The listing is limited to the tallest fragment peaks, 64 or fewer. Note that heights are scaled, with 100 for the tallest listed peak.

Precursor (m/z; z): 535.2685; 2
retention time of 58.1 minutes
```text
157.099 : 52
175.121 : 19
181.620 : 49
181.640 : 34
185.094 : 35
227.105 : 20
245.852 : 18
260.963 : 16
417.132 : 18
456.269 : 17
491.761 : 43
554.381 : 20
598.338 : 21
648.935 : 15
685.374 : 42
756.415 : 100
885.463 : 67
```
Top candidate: SPEASYFLR
Est. probability: 99%
Backbone bonds with an ion: 6 of 8
Neutral mass: 1068.522 Da
Order taken from the database: Y6-L8
Annotated peaks:
756.415: y6
885.463: y7
157.099: a2
491.761: y8^2
685.374: y5
185.094: b2
598.338: y4
227.105: internal-PE
175.121: y1

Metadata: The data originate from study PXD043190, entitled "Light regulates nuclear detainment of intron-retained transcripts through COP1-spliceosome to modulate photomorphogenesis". Organism: Arabidopsis thaliana. Sample details: genotype: DCS2 overexpression (YFP tag); treatment: immunoprecipitation bait DCS2 (YFP tag). Protease for the digest: trypsin. How were the spectra acquired? On Orbitrap Fusion, using HCD.